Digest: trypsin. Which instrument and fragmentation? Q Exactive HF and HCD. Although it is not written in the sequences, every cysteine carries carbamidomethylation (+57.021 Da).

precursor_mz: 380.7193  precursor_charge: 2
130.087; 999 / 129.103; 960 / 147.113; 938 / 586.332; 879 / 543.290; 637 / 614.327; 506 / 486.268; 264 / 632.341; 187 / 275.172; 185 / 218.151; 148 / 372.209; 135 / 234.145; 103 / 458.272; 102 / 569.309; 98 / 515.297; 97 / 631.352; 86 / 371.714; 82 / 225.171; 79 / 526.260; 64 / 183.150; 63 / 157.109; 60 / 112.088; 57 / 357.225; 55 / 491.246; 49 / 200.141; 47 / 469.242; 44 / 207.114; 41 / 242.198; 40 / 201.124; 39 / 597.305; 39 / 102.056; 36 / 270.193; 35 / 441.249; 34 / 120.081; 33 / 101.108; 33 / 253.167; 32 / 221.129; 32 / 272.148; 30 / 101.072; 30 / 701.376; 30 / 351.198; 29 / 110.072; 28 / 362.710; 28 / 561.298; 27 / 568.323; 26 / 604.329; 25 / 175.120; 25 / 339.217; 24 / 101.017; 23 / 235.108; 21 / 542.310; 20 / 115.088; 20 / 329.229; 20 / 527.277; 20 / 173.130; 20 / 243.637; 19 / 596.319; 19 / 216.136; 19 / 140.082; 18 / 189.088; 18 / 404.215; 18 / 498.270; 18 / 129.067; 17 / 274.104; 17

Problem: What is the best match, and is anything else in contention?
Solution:
1. RISEGAK	almost certain, 99%

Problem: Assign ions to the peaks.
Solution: y1-NH3 (130.087), y1-H2O (129.103), y1 (147.113), a6 (586.332), b5 (543.290), b6 (614.327), b4 (486.268), y3 (275.172), y2 (218.151), precursor-NH3^2+ (372.209), a4 (458.272), a5 (515.297), precursor-H2O^2+ (371.714), b5-NH3 (526.260), immonium R-NH3 (112.088), b3 (357.225), y5 (491.246), y2-H2O (200.141), b4-NH3 (469.242), a2 (242.198), y2-NH3 (201.124), b6-NH3 (597.305), immonium E (102.056), b2 (270.193), immonium K (101.108), b2-NH3 (253.167), b5^2+ (272.148), int GA-CO (101.072), y6 (604.329), b3-H2O (339.217), a3 (329.229), b4^2+ (243.637), b6-H2O (596.319), y4 (404.215), int GA (129.067), int SEG (274.104)